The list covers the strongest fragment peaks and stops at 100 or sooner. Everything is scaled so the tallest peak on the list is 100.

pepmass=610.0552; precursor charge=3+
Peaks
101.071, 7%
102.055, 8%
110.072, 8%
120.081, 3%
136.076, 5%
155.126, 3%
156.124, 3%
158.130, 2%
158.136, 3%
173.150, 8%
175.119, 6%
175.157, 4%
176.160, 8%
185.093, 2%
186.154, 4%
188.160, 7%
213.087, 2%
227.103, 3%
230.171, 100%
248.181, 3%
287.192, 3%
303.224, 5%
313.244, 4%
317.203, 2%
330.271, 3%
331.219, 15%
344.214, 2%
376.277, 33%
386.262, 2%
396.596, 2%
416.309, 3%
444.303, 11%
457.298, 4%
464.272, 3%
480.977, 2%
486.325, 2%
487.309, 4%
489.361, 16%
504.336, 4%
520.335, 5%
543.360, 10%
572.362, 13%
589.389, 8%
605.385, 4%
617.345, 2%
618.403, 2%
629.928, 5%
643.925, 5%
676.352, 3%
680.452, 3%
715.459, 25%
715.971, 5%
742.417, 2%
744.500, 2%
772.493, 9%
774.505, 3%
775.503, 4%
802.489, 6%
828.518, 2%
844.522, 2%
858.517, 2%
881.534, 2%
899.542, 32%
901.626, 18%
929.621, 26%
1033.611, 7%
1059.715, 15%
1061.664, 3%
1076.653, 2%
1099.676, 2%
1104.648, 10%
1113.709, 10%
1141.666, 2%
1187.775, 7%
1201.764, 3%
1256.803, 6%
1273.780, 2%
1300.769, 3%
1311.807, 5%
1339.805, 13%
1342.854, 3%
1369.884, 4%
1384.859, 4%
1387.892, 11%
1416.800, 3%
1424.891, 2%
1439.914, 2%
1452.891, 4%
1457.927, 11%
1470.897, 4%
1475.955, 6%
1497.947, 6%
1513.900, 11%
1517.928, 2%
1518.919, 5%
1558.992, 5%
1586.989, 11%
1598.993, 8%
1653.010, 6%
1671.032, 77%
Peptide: (+229.16)-TLQK(+229.16)PSPELK(+229.16)
Match confidence: 99%
Elemental formula: C75[13C]12H149N16[15N]3O22 | Monoisotopic mass: 1827.1438 Da | Mass error: -0.0 ppm | Bonds covered: 9 of 9 | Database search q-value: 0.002 | Protein match: Talin-1 (TLN1, Q9Y490) | Precursor neutral mass: 1827.144 Da | Termini: one end was not made by the enzyme
Annotation:
- 101.07: Imm-Q
- 102.06: Imm-E
- 230.17: cleaved tag
- 303.22: a1
- 331.22: b1
- 376.28: y1
- 416.31: a2
- 444.30: b2
- 489.36: y2
- 572.36: b3
- 618.40: y3
- 715.46: y4
- 802.49: y5
- 881.53: y6-H2O
- 899.54: y6
- 901.63: a4
- 929.62: b4
- 1113.71: b6
- 1256.80: y7
- 1311.81: a8
- 1339.81: b8
- 1384.86: y8
- 1424.89: a9
- 1452.89: b9
- 1497.95: y9

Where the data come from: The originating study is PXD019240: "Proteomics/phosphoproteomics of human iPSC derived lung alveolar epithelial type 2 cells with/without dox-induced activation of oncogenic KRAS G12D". Organism: Homo sapiens. Experimental condition: strain: iPSC line with NKX2-1 GFP and SFTPC tdTomato reporters; material: iPSC-derived alveolar epithelial type 2 cells; genotype: doxycycline-inducible KRAS G12D in AAVS1; extract: whole proteome; tmt mix: doxycycline vs vehicle. Peptides were generated by digestion with trypsin. The mass spectrometer used for acquisition was Q Exactive HF-X. The peak lists were processed by MaxQuant, which moves fragments of known charge to their 1+ m/z.